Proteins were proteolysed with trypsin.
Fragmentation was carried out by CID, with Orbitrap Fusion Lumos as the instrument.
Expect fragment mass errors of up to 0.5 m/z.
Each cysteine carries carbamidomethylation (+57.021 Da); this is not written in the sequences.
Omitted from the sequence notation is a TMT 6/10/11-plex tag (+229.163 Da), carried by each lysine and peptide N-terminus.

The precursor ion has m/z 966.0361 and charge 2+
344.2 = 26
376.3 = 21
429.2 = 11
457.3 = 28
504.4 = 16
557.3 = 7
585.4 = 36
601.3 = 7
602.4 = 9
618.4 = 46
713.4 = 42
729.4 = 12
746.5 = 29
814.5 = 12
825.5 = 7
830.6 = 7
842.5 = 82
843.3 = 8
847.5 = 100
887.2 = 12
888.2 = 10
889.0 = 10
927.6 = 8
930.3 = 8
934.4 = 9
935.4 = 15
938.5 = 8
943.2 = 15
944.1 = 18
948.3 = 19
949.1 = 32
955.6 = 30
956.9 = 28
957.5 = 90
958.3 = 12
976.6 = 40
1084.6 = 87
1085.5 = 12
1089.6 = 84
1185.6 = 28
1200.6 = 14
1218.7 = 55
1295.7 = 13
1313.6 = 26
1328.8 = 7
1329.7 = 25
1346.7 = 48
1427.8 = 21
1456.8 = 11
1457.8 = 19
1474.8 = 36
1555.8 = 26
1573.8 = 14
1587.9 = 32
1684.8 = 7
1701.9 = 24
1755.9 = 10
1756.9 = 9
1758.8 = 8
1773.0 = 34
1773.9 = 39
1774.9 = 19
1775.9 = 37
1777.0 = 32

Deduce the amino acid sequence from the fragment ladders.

A precursor at m/z 966.0361 with charge 2+ means a neutral mass of 1930.058 Da.

y ladder, read from the C-terminal end, beginning with water plus a proton (19.018):
y1 376.3: +357.3 = K(+229.16)
y2 504.4: +128.1 = Q
y3 618.4: +114.0 = N
y4 746.5: +128.1 = Q
y5 847.5: +101.0 = T
y6 976.6: +129.1 = E
y7 1089.6: +113.0 = L/I
y8 1218.7: +129.1 = E
y9 1346.7: +128.0 = Q
y10 1474.8: +128.1 = Q
y11 1587.9: +113.1 = L/I
Spacing between the final y ion and MH+: 343.2 = N with the terminal +229.16

b ions read from the N-terminal end; the starting point is a proton (1.007):
b1 344.2: +343.2 = N with the terminal +229.16
b2 457.3: +113.1 = L/I
b3 585.4: +128.1 = Q
b4 713.4: +128.0 = Q
b5 842.5: +129.1 = E
b6 955.6: +113.1 = L/I
b7 1084.6: +129.0 = E
b8 1185.6: +101.0 = T
b9 1313.6: +128.0 = Q
b10 1427.8: +114.2 = N
b11 1555.8: +128.0 = Q
Remainder from the last b ion to MH+ minus water: 357.3 = K(+229.16)

This spectrum was matched to NLQQELETQNQK, which has a computed mass of 1930.053 Da. The masses do not tell L from I, so that choice is not read from the ladders.

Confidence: 0.99
Interpreted peaks:
376.3  y1
504.4  y2
618.4  y3
746.5  y4
847.5  y5
976.6  y6
1089.6  y7
1218.7  y8
1346.7  y9
1474.8  y10
1587.9  y11
344.2  b1
457.3  b2
585.4  b3
713.4  b4
842.5  b5
955.6  b6
1084.6  b7
1185.6  b8
1313.6  b9
1427.8  b10
1555.8  b11
729.4  y4-NH3
830.6  y5-NH3
1200.6  y8-H2O
1328.8  y9-H2O
1329.7  y9-NH3
1456.8  y10-H2O
1457.8  y10-NH3
825.5  b5-NH3
938.5  b6-NH3
1295.7  b9-H2O
429.2  a2
557.3  a3
814.5  a5
956.9  precursor-H2O 2+
843.3  b5 iso1
1085.5  b7 iso1